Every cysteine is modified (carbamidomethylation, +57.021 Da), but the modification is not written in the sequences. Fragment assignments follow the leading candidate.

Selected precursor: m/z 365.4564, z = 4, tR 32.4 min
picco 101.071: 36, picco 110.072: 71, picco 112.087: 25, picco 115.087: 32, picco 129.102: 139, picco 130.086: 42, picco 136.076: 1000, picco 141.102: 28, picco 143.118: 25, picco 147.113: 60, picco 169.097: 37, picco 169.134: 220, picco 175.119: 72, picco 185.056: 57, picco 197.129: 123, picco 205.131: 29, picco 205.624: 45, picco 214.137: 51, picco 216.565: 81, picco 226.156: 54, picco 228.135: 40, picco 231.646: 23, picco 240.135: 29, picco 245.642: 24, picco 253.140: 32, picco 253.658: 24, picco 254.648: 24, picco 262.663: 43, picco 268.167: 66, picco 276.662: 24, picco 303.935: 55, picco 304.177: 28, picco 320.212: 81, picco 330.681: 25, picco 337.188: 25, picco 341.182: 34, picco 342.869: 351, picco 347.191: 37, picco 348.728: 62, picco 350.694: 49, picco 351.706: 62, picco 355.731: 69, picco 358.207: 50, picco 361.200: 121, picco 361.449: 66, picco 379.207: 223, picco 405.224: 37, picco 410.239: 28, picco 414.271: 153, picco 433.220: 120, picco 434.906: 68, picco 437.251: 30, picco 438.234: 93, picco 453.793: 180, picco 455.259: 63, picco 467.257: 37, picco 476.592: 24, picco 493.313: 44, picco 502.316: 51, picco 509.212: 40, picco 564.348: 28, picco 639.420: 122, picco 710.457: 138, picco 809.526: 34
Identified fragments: y1-H2O (129.102) | b7 (710.457) | b6 (639.420) | parent-NH3⁴⁺ (361.200) | b6²⁺ (320.212) | b7²⁺ (355.731) | parent-NH3⁴⁺ M+1 (361.449) | y1 (147.113) | y1-NH3 (130.086) | y5²⁺ (253.140)
First choice: KLNGILADEMGLGK (fairly high, 90%)
PTMs: none
Chemical formula: C63H111N17O20S
Matched intensity: 17%
Cleavages seen: 4 of 13
Observed mass: 1457.796 Da

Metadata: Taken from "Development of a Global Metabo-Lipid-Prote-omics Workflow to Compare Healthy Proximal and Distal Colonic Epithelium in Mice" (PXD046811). The sample was sourced from Mus musculus. Sample details: genotype: wild type; health: healthy. Cleavage enzyme: trypsin. Instrument and fragmentation method: Q Exactive HF-X, HCD.